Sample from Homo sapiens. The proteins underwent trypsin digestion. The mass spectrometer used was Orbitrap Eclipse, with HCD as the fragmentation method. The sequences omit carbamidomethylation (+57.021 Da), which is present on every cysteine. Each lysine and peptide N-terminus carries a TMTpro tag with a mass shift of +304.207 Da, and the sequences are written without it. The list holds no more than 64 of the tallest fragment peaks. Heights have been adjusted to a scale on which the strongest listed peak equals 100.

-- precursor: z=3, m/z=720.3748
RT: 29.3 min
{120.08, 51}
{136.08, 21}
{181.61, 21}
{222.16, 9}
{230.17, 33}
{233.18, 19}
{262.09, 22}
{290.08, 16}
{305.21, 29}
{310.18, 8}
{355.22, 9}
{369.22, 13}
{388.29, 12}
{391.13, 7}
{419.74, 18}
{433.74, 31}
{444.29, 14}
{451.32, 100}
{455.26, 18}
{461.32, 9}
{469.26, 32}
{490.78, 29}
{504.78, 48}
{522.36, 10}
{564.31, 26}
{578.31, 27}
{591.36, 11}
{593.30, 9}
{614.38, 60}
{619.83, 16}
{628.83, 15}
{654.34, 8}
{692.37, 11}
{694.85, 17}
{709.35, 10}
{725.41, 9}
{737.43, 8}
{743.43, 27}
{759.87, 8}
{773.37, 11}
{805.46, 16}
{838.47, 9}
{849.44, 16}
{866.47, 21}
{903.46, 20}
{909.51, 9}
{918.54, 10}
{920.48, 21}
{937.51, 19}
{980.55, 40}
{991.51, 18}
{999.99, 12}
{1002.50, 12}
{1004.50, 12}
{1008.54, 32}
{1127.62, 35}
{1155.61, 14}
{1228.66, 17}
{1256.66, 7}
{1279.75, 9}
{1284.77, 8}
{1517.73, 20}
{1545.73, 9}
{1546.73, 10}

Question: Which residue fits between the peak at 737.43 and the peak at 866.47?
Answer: Gap: 129.04 | Match: glutamate (E) | Residue mass: 129.04

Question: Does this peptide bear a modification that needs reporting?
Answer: Nope.

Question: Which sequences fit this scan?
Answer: {"RFEEAAFTCEYK": 0.99}

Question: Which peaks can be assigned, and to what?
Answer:
mz,ion
451.32,y1
614.38,y2
743.43,y3
903.46,y4
1004.50,y5
461.32,b1
737.43,b3
369.22,b3++
866.47,b4
433.74,b4++
937.51,b5
469.26,b5++
1008.54,b6
504.78,b6++
1155.61,b7
578.31,b7++
1256.66,b8
628.83,b8++
1545.73,b10
773.37,b10++
725.41,y3-H2O
591.36,b2-NH3
849.44,b4-NH3
920.48,b5-NH3
991.51,b6-NH3
619.83,b8-H2O++
838.47,a4
909.51,a5
980.55,a6
1127.62,a7
1228.66,a8
1517.73,a10
262.09,int(TC)
290.08,int(CE)
391.13,int(TCE)
120.08,F immonium
136.08,Y immonium
305.21,whole tag
1546.73,b10 M+1

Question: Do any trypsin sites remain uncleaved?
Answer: Yes; the enzyme missed 1, after R1.

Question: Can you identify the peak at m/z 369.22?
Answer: The ion b3++ gives the peak at m/z 369.22; it corresponds to the first 3 residues (RFE), charge 2+.

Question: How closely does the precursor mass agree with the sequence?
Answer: Theoretical m/z = 720.3744, thus error = +0.5 ppm.